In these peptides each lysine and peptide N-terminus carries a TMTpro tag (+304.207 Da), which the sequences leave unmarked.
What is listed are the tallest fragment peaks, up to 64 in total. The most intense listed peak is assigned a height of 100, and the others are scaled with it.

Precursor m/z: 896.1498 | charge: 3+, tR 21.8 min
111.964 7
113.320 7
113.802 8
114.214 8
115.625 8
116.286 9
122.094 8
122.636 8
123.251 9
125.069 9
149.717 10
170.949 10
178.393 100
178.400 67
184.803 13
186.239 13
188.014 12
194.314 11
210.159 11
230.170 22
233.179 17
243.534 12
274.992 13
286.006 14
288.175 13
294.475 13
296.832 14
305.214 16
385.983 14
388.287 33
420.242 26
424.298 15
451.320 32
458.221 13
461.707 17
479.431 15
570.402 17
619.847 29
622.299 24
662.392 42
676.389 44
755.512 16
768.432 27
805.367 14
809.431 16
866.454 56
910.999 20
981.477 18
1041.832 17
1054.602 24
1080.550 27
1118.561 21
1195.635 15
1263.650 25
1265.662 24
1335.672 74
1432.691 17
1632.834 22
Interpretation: DSDKPSLPSAVDGENDK
Certainty: near certain
Not ruled out: n/a
Intensity explained: 39%; Bond coverage: 11 of 16; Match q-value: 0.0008; Protein match: Nucleoporin NUP2 (NUP2, P32499); Organism: Saccharomyces cerevisiae; Measured neutral mass: 2685.428 Da; Residues whose order the peaks leave open: S2-D3, P5-S6, P8-S9, E14-D16
Annotated peaks: {"305.214": "intact tag", "420.242": "b1", "451.320": "y1", "619.847": "b6++", "622.299": "b3", "676.389": "b7++", "768.432": "b9++", "809.431": "y4", "866.454": "y5", "910.999": "b12++", "981.477": "y6", "1054.602": "b4", "1080.550": "y7", "1118.561": "b16++", "1335.672": "y10", "1632.834": "y13"}

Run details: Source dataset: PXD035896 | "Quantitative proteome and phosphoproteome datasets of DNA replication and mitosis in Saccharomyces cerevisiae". Sampled organism(s): Saccharomyces cerevisiae. Experimental condition: strain: W303; material: cells; genotype: wild type; medium: YEPD (yeast extract, peptone, glucose); method: TMT isobaric labelling. The digestion used trypsin. Fragmentation: HCD.